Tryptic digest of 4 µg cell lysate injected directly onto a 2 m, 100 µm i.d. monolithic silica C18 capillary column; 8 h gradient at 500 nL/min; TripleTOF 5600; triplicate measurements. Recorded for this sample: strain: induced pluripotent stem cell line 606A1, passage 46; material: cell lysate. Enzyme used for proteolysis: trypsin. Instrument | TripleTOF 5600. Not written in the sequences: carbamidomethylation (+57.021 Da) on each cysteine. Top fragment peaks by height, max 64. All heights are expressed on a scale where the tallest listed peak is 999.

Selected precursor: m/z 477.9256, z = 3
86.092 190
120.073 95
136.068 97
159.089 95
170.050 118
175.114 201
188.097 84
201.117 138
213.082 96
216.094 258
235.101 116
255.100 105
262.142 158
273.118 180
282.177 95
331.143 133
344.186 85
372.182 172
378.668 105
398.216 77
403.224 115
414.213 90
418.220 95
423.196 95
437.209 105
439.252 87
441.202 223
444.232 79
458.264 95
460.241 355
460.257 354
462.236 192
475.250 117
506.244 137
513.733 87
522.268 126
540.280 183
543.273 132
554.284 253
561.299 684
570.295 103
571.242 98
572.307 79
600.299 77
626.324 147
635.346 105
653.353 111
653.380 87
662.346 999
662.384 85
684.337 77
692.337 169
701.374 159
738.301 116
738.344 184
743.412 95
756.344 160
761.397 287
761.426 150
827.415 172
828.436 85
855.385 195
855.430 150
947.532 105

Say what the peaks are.
403.224 → y3 +LDR
460.257 → y4 +G
561.299 → y5 +T
662.346 → y6 +T
761.426 → y7 +V
947.532 → y9 +SV
216.094 → b2 +NT
273.118 → b3 +G
372.182 → b4 +V
572.307 → b6 +IS
743.412 → y7-H2O
554.284 → b6-H2O
653.353 → b7-H2O

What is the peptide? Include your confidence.
1) NTGVISVVTTGLDR (99%)

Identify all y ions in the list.
y3, y4, y5, y6, y7 and y9.

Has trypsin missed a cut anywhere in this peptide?
Count: 0.

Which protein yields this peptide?
Cadherin-1 (CDH1, P12830), residues 322 to 335.

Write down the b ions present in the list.
b2, b3, b4 and b6.